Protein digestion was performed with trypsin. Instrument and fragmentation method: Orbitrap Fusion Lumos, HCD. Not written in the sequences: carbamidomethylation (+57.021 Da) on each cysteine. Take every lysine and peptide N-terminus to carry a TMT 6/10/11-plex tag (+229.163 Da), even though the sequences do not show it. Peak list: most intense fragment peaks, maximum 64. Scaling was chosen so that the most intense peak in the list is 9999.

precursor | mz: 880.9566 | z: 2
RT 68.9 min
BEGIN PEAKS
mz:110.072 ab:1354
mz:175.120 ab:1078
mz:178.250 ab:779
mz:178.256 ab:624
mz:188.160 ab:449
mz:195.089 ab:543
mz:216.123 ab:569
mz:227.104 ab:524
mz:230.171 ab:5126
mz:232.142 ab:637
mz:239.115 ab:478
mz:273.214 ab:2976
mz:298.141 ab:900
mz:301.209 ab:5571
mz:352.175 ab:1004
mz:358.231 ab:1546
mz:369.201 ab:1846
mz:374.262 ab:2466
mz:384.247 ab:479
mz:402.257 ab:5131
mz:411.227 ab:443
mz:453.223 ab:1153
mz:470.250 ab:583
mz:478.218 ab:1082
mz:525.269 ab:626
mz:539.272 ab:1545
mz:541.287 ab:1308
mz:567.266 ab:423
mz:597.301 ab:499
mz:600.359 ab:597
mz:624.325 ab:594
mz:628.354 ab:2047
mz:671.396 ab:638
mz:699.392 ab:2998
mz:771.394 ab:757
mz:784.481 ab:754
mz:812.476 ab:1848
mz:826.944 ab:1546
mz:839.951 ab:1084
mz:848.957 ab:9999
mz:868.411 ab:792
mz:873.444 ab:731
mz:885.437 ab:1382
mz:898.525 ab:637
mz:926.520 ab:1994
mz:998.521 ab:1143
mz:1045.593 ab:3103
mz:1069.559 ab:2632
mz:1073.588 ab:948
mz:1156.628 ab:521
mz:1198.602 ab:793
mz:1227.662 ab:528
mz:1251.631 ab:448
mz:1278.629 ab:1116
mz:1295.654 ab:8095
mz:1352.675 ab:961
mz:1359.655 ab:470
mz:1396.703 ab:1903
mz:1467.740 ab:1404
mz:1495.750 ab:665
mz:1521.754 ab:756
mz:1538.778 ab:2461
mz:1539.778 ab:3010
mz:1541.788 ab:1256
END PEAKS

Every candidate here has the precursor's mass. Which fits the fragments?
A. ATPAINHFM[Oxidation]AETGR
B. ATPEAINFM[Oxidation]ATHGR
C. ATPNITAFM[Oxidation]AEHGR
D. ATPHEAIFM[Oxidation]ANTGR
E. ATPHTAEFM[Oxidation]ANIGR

Best fit: B
b and y ions that find a matching peak: 5 for A, 13 for B, 8 for C, 5 for D and 5 for E.

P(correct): 99%
Interpreted peaks: y1 +R at 175.120; y2 +G at 232.142; y3 +H at 369.201; y4 +T at 470.250; y5 +A at 541.287; y12 at 1359.655; b1 +A at 301.209; b2 +T at 402.257; b4 +PE at 628.354; b5 +A at 699.392; b6 +I at 812.476; b7 +N at 926.520; b8 +F at 1073.588; y3-NH3 at 352.175; y4-NH3 at 453.223; y6-CH4SO at 624.325; y7-CH4SO at 771.394; y8-CH4SO at 885.437; y9-CH4SO at 998.521; y10-CH4SO at 1069.559; y11-CH4SO at 1198.602; y12-CH4SO at 1295.654; y13-CH4SO at 1396.703; b2-H2O at 384.247; b9-CH4SO at 1156.628; b10-CH4SO at 1227.662; a1 at 273.214; a2 at 374.262; a4 at 600.359; a5 at 671.396; a6 at 784.481; a7 at 898.525; a8 at 1045.593; prec-CH4SO(2+) at 848.957; internal PEA at 298.141; internal PEAI at 411.227; internal PEAIN at 525.269; imm. H at 110.072; intact tag at 230.171